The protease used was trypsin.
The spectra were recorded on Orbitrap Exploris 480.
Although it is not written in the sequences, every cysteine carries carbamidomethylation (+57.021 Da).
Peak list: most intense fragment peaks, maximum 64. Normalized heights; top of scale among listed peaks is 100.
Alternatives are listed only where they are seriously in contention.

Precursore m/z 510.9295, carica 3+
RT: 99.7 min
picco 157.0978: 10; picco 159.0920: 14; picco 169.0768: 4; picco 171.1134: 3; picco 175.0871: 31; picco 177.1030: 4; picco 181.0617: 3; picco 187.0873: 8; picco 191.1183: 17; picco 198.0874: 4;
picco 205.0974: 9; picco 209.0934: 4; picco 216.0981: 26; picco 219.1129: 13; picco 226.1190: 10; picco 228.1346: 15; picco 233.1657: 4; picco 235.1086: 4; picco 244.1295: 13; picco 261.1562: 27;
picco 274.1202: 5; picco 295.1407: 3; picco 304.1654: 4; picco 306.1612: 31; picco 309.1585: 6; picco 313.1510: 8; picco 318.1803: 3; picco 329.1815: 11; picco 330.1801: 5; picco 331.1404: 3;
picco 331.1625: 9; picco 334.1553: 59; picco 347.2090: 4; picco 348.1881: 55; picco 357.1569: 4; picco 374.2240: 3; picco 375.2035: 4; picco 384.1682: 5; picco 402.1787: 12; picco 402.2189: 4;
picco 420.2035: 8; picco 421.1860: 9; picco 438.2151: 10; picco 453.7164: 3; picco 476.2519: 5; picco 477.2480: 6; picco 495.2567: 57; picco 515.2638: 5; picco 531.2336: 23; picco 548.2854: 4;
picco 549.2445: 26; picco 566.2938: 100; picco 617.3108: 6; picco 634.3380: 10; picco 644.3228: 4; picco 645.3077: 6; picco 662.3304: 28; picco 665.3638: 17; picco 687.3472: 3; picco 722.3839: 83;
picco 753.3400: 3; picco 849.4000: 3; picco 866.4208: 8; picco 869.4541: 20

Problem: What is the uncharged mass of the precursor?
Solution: Neutral mass: 1529.767 Da; formula: (m/z − 1.00728) × 3.

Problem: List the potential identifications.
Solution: FWSQIFGVAFSNK
Match confidence: almost certain

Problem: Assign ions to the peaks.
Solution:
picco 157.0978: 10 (internal GV); picco 159.0920: 14 (imm(W)); picco 169.0768: 4 (unknown); picco 171.1134: 3 (internal VA); picco 175.0871: 31 (unknown); picco 177.1030: 4 (internal FG-CO); picco 181.0617: 3 (unknown); picco 187.0873: 8 (unknown); picco 191.1183: 17 (internal AF-CO); picco 198.0874: 4 (internal SQ-H2O);
picco 205.0974: 9 (internal FG); picco 209.0934: 4 (unknown); picco 216.0981: 26 (internal SQ); picco 219.1129: 13 (internal AF); picco 226.1190: 10 (unknown); picco 228.1346: 15 (internal GVA); picco 233.1657: 4 (unknown); picco 235.1086: 4 (internal FS); picco 244.1295: 13 (y2-NH3+); picco 261.1562: 27 (y2+);
picco 274.1202: 5 (internal WS); picco 295.1407: 3 (unknown); picco 304.1654: 4 (internal FGV); picco 306.1612: 31 (a2+); picco 309.1585: 6 (unknown); picco 313.1510: 8 (unknown); picco 318.1803: 3 (internal IFG); picco 329.1815: 11 (internal SQI); picco 330.1801: 5 (y3-H2O+); picco 331.1404: 3 (unknown);
picco 331.1625: 9 (y3-NH3+); picco 334.1553: 59 (b2+); picco 347.2090: 4 (unknown); picco 348.1881: 55 (y3+); picco 357.1569: 4 (unknown); picco 374.2240: 3 (unknown); picco 375.2035: 4 (internal FGVA); picco 384.1682: 5 (internal WSQ-H2O); picco 402.1787: 12 (internal WSQ); picco 402.2189: 4 (unknown);
picco 420.2035: 8 (unknown); picco 421.1860: 9 (b3+); picco 438.2151: 10 (unknown); picco 453.7164: 3 (unknown); picco 476.2519: 5 (internal SQIF); picco 477.2480: 6 (y4-H2O+); picco 495.2567: 57 (y4+); picco 515.2638: 5 (internal WSQI); picco 531.2336: 23 (b4-H2O+); picco 548.2854: 4 (y5-H2O+);
picco 549.2445: 26 (b4+); picco 566.2938: 100 (y5+); picco 617.3108: 6 (unknown); picco 634.3380: 10 (a5+); picco 644.3228: 4 (b5-H2O+); picco 645.3077: 6 (b5-NH3+); picco 662.3304: 28 (b5+); picco 665.3638: 17 (y6+); picco 687.3472: 3 (unknown); picco 722.3839: 83 (y7+);
picco 753.3400: 3 (unknown); picco 849.4000: 3 (b7-NH3+); picco 866.4208: 8 (b7+); picco 869.4541: 20 (y8+)

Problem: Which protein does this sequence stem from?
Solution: Photosystem II D2 protein (psbD, P06007), residues 252 to 264.

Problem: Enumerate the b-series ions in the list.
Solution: b2, b3, b4, b5 and b7.

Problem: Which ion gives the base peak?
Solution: At m/z 566.2938 the ion is y5+, which denotes the last 5 residues (AFSNK), charge 1+.

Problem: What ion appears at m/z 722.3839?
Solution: At m/z 722.3839: y7+, corresponding to the last 7 residues (GVAFSNK), charge 1+.